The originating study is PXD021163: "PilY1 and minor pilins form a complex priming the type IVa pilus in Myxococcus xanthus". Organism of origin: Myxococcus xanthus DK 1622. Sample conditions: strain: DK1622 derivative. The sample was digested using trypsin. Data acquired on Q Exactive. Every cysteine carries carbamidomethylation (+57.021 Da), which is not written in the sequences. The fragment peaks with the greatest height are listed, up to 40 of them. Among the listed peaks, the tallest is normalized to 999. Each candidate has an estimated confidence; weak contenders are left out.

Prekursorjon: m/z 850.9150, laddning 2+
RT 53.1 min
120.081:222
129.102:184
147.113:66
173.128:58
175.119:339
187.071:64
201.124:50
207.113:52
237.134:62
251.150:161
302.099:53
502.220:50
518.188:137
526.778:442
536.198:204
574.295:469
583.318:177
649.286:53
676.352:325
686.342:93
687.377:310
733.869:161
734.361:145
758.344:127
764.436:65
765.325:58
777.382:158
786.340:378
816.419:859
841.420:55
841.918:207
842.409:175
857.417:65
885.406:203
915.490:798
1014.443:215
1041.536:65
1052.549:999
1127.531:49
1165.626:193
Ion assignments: 175.119 -> y(1) +R, 574.295 -> y(5), 687.377 -> y(6) +I, 816.419 -> y(7) +E, 915.490 -> y(8) +V, 1052.549 -> y(9) +H, 526.778 -> y(9)²⁺, 1165.626 -> y(10) +I, 583.318 -> y(10)²⁺, 676.352 -> y(12)²⁺ +GE, 733.869 -> y(13)²⁺ +D, 777.382 -> y(14)²⁺ +S, 536.198 -> b(5), 649.286 -> b(6) +I, 786.340 -> b(7) +H, 885.406 -> b(8) +V, 1014.443 -> b(9) +E, 1127.531 -> b(10) +I, 518.188 -> b(5)-H2O, 207.113 -> a(2), 758.344 -> a(7), 857.417 -> a(8), 841.918 -> precursor-H2O²⁺, 842.409 -> precursor-NH3²⁺, 187.071 -> internal GE, 237.134 -> internal HV, 251.150 -> internal IH, 302.099 -> internal DGE, 120.081 -> immonium F
Interpretation: FSDGEIHVEIGENVR (confidence 0.99)
Modified residues: none
Formula: C73H113N21O26
Precursor error: -0.7 ppm
Explained intensity: 90%
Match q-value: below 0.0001
Protein match: Ribose-phosphate pyrophosphokinase (prs, Q1D294)
Protein positions: 37-51
Measured neutral mass: 1699.815 Da